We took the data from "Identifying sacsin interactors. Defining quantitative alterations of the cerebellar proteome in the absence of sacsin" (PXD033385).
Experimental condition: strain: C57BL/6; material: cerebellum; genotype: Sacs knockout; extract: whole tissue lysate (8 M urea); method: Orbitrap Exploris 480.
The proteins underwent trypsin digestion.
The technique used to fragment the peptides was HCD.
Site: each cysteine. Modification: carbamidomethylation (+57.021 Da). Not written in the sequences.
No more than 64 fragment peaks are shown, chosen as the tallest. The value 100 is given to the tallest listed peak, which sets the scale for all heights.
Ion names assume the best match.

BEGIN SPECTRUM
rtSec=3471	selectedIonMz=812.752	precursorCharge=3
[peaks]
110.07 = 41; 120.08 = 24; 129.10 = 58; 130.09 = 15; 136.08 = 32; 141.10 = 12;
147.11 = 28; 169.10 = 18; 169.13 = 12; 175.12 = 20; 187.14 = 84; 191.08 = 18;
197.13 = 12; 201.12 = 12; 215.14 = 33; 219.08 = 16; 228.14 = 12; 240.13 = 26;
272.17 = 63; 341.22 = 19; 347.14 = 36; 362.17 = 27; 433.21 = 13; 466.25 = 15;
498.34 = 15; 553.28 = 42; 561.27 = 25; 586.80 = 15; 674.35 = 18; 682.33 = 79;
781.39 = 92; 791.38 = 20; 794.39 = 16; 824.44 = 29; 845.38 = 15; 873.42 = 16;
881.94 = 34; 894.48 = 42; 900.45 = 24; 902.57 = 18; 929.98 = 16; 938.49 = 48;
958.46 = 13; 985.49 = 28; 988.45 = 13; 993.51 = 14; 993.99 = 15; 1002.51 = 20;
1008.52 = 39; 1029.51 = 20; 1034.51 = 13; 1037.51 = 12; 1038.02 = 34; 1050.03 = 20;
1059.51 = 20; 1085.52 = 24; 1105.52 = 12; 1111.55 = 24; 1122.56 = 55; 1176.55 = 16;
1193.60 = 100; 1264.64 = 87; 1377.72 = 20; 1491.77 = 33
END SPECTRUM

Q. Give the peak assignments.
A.
  110.07 imm H
  175.12 y1
  187.14 a2
  191.08 internal M[+15.9949]A-CO
  197.13 b2-H2O
  215.14 b2
  219.08 internal M[+15.9949]A
  228.14 internal NL
  272.17 y2
  347.14 internal M[+15.9949]AQ
  362.17 b3
  433.21 b4
  466.25 y4
  553.28 y5
  561.27 b5
  674.35 b6
  682.33 y6
  781.39 y7
  824.44 y16^2
  873.42 y17-NH3^2
  881.94 y17^2
  894.48 y8
  929.98 y18-NH3^2
  938.49 y18^2
  993.51 y19-H2O^2
  993.99 y19-NH3^2
  1002.51 y19^2
  1008.52 y9
  1029.51 y20-NH3^2
  1038.02 y20^2
  1059.51 b10
  1105.52 y10-NH3
  1111.55 y21^2
  1122.56 y10
  1193.60 y11
  1264.64 y12
  1377.72 y13
  1491.77 y14

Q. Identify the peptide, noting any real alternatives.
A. TLM[+15.9949]AQIDGVNLAANNLVESGHPR (good)